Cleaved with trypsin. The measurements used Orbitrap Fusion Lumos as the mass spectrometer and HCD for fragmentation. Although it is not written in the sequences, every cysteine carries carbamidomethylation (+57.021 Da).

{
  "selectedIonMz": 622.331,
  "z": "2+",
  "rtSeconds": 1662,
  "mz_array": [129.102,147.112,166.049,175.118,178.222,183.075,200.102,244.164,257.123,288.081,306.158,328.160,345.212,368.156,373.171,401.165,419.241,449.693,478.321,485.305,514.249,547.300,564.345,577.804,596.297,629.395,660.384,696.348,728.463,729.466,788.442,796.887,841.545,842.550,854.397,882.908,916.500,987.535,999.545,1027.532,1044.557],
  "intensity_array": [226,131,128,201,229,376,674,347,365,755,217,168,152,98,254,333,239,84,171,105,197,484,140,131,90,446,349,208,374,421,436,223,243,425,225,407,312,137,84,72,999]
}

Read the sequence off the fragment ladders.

The precursor m/z of 622.331 at charge 2+ translates to a neutral mass of 1242.647 Da.

y ladder (C-terminus first), start = water + proton (19.018):
y1 175.118: +156.100 = R
y2 306.158: +131.040 = M
y3 419.241: +113.083 = L/I
y4 547.300: +128.059 = Q
y5 660.384: +113.084 = L/I
y6 788.442: +128.058 = Q
y7 916.500: +128.058 = Q
y8 987.535: +71.035 = A
y9 1044.557: +57.022 = G
Delta (MH+ - last y): 199.10 = possibly A + Q

The b ions, taken from the N-terminus, build up from a proton (1.007):
b2 200.102: +199.095 = possibly A + Q
b3 257.123: +57.021 = G
b4 328.160: +71.037 = A

These steps get as far as [199.095]GAQQLQLMR, leaving the gaps open. L = Leu or Ile.

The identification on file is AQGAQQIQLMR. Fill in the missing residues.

199.095: AQ, 199.096 by calculation
The peptide's calculated mass is 1242.650 Da.

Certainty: confident
Fragment assignments:
175.118: y1+
183.075: b2-NH3+
200.102: b2+
257.123: b3+
306.158: y2+
328.160: b4+
419.241: y3+
547.300: y4+
660.384: y5+
788.442: y6+
916.500: y7+
987.535: y8+
1027.532: y9-NH3+
1044.557: y9+
Probable co-eluting peptide: DGDILVGKVTPK/2 at m/z 621.36, with y1+ 147.112, y2+ 244.164, b3+ 288.081, y3+ 345.212, b4+ 401.165, b5+ 514.249, y6+ 629.395, y7+ 728.463, y8+ 841.545